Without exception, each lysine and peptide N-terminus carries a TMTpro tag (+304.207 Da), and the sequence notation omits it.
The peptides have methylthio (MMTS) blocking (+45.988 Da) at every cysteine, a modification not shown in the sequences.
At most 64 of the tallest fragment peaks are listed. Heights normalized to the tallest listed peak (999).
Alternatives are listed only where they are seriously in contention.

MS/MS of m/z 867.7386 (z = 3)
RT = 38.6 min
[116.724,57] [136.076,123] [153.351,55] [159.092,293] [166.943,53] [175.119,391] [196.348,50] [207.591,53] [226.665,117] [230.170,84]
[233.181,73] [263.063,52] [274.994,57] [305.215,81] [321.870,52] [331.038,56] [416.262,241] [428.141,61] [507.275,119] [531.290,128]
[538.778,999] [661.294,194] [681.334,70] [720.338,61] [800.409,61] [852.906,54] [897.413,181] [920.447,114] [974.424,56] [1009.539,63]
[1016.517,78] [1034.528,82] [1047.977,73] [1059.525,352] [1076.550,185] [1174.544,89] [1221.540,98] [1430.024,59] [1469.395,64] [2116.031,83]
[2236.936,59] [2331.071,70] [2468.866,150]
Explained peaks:
175.119,y1 +R
416.262,y3 +QL
531.290,y4 +D
1076.550,y8
538.778,y8++
852.906,y13++
1047.977,y17++
507.275,b2 +SD
681.334,b4 +SS
897.413,b6 +SE
1059.525,y8-NH3
1174.544,y9-NH3
661.294,int. PYERD
136.076,imm(Y)
159.092,imm(W)
305.215,cleaved tag
Ranked matches:
1. SDSSSEWNNVDPYERDQLR (90%)
Modified residues: only the fixed ones
Precursor error: -4.8 ppm
Share of listed intensity explained: 65%
Backbone bonds with an ion: 7 of 18
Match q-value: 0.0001
Stretches of unproven order: S1-D2, S5-E6, W7-D11, P12-R15, Q17-L18

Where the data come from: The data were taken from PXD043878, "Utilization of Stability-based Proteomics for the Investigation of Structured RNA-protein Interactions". Material from Homo sapiens was analysed. Enzyme used for proteolysis: trypsin. The measurements used Orbitrap Exploris 480 as the mass spectrometer and HCD for fragmentation.